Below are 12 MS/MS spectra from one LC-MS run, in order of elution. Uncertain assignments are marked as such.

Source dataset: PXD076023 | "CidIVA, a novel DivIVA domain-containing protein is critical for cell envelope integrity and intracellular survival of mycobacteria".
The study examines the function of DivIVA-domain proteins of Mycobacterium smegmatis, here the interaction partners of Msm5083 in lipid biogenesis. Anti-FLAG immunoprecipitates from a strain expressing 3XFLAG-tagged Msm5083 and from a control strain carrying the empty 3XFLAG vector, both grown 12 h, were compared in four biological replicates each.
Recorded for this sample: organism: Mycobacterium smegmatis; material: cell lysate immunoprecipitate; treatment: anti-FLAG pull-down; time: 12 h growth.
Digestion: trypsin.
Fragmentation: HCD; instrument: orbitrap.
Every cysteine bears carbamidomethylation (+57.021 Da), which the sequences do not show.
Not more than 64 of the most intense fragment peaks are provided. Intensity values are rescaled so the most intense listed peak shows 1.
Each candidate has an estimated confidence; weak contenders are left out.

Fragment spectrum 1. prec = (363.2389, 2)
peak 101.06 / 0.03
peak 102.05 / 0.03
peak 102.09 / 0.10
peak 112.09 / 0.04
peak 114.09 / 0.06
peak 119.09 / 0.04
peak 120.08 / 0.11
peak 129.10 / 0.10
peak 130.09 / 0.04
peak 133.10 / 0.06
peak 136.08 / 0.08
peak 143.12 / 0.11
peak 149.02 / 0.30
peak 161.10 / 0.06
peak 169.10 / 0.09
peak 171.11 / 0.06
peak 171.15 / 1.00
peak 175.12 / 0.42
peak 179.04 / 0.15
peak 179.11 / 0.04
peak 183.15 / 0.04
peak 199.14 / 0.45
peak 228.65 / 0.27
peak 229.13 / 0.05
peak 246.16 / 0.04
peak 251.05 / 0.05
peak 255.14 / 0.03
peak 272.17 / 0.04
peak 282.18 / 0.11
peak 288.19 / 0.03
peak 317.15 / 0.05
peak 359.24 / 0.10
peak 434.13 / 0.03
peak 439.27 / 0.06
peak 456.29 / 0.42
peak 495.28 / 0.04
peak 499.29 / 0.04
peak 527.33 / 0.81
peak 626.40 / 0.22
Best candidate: VVAPLAR (0.95)
Calculated mass: 724.4596 Da; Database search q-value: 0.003
Peaks accounted for:
imm. R-NH3 112.09
internal VA-CO 143.12
internal AP 169.10
internal VA 171.11
a2 171.15
y1 175.12
b2 199.14
y4++ 228.65
y2-NH3 229.13
y2 246.16
internal APL 282.18
y3 359.24
y4-NH3 439.27
y4 456.29
y5 527.33
y6 626.40

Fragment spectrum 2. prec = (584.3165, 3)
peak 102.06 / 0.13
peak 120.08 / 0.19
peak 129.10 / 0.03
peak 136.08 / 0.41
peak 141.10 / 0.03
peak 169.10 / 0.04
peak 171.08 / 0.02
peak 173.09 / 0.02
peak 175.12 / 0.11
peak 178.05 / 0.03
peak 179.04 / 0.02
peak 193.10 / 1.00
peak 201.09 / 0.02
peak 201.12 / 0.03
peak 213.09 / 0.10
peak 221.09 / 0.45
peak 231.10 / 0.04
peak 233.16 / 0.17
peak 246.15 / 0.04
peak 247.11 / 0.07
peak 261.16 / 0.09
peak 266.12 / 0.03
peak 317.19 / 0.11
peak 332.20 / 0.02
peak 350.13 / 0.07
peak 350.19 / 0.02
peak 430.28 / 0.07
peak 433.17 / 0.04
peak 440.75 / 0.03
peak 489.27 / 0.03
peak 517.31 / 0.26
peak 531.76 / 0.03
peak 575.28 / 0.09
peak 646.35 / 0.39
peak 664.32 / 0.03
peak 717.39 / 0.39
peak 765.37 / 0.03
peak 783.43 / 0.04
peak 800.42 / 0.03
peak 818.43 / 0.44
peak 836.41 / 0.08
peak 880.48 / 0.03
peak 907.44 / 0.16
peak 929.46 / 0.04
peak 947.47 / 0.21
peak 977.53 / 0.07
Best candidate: unidentified
A peptide near this m/z would explain some peaks: GYETAESLAAR [z=2] - y1 175.12, b2 221.09, y2 246.15, y3 317.19, b3 350.13, y4 430.28, y5 517.31, y6 646.35, y7 717.39, y8 818.43

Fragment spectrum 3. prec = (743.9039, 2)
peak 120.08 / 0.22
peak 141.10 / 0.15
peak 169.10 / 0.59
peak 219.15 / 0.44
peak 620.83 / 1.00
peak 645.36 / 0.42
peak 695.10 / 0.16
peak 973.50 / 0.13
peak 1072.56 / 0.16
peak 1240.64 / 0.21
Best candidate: VFPAVDVNPSGTRK (0.90)
Calculated mass: 1485.7940 Da; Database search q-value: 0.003
Peaks accounted for:
imm. F 120.08
internal PA-CO 141.10
internal PA 169.10
a2 219.15
y12++ 620.83
y6 645.36
y9 973.50
y10 1072.56
y12 1240.64

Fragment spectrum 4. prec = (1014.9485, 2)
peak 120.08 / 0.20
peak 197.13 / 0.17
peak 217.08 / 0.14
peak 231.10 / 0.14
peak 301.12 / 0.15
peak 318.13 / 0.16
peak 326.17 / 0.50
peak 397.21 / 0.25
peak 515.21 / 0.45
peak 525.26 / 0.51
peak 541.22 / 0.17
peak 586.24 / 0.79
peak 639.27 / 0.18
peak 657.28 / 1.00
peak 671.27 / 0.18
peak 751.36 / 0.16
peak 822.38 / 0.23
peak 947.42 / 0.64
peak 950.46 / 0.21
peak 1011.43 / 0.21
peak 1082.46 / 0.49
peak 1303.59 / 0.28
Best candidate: AAGGEEAAPDAAAPVEAQSTES (0.60)
Peaks accounted for:
internal PV 197.13
y2-H2O 217.08
internal TE 231.10
y3-H2O 318.13
internal PVE 326.17
b6 515.21
internal PVEAQ 525.26
b7 586.24
b8-H2O 639.27
b8 657.28
y9 947.42
b12 1011.43
b13 1082.46

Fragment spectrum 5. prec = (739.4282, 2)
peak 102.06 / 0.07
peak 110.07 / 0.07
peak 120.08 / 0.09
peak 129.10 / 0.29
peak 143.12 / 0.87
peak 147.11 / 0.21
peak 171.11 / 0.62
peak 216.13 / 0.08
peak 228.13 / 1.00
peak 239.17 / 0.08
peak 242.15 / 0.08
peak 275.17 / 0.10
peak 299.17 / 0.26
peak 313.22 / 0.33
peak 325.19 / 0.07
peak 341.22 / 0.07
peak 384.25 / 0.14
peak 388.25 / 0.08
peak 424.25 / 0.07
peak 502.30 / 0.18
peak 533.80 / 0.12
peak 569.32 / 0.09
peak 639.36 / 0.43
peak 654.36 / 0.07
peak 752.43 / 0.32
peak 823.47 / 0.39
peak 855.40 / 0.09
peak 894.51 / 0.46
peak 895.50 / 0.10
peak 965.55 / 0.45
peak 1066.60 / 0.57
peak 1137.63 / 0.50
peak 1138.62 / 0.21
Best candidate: GIGLATAAALHNLGAK (0.99)
Calculated mass: 1476.8413 Da; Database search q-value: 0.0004
Peaks accounted for:
imm. H 110.07
y1-H2O 129.10
a2 143.12
y1 147.11
b2 171.11
b3 228.13
internal GLA 242.15
y3 275.17
a4 313.22
b4 341.22
y4 388.25
y5 502.30
y11++ 533.80
y12++ 569.32
y6 639.36
y7 752.43
y8 823.47
y9 894.51
y10 965.55
y11 1066.60
y12 1137.63

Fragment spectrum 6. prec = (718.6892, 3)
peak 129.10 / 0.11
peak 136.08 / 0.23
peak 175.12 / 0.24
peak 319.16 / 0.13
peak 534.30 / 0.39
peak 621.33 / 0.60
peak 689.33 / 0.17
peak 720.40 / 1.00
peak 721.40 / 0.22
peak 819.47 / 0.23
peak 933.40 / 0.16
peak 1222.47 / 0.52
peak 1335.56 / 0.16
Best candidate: SRGMSGLEDSSDLVVSPYVR (0.90)
Calculated mass: 2153.0423 Da; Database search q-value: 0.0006
Peaks accounted for:
imm. Y 136.08
y1 175.12
y4 534.30
y5 621.33
b7 689.33
y6 720.40
y7 819.47
b9 933.40
b12 1222.47
b13 1335.56

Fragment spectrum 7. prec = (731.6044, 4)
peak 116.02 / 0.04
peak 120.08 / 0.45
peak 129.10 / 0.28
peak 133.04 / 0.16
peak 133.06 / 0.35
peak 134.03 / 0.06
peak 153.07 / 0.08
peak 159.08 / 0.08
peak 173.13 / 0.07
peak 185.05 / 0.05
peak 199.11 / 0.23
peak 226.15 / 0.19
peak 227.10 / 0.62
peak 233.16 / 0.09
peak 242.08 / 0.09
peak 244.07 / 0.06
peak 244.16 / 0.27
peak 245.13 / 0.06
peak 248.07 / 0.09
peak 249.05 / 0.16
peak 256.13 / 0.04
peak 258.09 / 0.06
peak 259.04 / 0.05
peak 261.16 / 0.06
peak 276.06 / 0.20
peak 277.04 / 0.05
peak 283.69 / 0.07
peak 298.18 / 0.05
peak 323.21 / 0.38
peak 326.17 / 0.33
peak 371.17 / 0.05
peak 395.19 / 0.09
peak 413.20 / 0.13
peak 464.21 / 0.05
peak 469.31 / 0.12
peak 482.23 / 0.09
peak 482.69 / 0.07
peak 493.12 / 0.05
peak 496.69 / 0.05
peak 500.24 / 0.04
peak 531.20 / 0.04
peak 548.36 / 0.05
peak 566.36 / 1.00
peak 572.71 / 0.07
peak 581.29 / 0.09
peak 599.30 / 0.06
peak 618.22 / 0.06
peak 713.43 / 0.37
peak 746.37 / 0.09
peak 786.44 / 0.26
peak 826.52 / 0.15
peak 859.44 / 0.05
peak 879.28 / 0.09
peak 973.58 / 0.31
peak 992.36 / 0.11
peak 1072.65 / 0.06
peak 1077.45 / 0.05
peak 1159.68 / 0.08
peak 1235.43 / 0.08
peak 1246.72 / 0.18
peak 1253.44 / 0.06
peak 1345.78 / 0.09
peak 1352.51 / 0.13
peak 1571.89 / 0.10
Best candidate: unknown

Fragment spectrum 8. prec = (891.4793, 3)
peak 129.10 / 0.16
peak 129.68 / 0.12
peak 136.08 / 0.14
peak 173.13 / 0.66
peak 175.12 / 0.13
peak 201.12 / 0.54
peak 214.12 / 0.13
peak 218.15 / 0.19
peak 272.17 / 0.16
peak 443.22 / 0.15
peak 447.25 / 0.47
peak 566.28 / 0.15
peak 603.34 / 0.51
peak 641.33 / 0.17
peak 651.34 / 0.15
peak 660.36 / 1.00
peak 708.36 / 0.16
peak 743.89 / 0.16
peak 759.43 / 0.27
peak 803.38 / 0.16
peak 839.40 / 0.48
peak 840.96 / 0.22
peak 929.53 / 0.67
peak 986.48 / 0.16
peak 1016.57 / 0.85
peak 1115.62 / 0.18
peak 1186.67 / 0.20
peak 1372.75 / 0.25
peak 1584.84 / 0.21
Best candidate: TVSGAATATTAAAGAVGGAAVSGIVGGVTGAAK (0.90)
Calculated mass: 2671.4141 Da; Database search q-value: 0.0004
Peaks accounted for:
y1-H2O 129.10
a2 173.13
b2 201.12
internal AAA 214.12
y2 218.15
y5 447.25
y7 603.34
b8-H2O 641.33
y8 660.36
y9 759.43
y11 929.53
y12 1016.57
y13 1115.62
y14 1186.67

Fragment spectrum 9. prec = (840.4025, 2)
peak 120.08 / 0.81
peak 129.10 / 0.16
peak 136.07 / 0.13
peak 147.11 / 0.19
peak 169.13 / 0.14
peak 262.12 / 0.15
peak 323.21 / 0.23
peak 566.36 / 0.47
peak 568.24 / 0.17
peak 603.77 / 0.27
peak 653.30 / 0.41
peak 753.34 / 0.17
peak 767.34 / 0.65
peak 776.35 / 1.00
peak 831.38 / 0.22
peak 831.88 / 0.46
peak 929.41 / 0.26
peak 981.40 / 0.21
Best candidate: unidentified

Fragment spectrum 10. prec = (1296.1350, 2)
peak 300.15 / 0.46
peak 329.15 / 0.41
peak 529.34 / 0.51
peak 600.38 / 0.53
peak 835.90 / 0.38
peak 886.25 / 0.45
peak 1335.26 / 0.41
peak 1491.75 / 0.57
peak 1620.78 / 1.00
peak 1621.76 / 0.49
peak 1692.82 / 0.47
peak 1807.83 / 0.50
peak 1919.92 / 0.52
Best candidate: AIDAAETLDAETTDSDATSLAAAVLR (0.60)
Peaks accounted for:
b3 300.15
y5 529.34
y6 600.38
y15 1491.75
y16 1620.78

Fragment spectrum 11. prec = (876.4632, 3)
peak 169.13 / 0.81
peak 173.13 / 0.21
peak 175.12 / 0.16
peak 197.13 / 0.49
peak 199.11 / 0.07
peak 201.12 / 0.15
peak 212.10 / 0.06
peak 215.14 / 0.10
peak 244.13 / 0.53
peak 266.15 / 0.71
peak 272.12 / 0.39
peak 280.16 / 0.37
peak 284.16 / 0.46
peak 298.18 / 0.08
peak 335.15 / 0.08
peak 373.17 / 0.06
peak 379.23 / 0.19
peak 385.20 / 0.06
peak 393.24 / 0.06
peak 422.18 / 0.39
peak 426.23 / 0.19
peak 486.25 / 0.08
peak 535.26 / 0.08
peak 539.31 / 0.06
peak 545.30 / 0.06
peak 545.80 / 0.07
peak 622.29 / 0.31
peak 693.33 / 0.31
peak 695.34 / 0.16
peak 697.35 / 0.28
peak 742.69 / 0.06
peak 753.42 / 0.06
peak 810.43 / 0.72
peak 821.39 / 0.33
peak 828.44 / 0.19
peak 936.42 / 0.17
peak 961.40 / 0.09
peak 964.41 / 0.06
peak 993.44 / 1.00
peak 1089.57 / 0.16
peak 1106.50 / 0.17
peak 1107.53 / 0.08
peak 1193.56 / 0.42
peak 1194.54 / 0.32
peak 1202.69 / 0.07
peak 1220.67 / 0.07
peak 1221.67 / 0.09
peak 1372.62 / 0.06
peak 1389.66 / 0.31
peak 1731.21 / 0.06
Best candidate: (ac)-GVLMTQSPLSLPVRLGDQASISCR (0.90)
Calculated mass: 2626.3571 Da; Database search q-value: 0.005
Peaks accounted for:
y1 175.12
b2 199.11
internal SPL-H2O 280.16
internal SPL 298.18
y2 335.15
internal SPLS 385.20
y3 422.18
internal QSPL 426.23
y4 535.26
y5 622.29
y6 693.33
y7 821.39
y8 936.42
y9 993.44

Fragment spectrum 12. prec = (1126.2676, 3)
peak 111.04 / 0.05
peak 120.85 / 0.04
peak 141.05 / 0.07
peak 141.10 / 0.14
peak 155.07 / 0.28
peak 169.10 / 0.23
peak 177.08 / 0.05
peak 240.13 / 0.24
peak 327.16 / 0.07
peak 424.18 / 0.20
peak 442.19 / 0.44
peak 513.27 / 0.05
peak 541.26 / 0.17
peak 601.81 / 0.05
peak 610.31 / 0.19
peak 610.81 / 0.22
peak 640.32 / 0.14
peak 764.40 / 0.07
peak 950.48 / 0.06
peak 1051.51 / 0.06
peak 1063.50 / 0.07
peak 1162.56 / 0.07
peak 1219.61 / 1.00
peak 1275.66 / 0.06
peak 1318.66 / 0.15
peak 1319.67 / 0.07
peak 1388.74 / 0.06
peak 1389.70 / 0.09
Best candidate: unidentified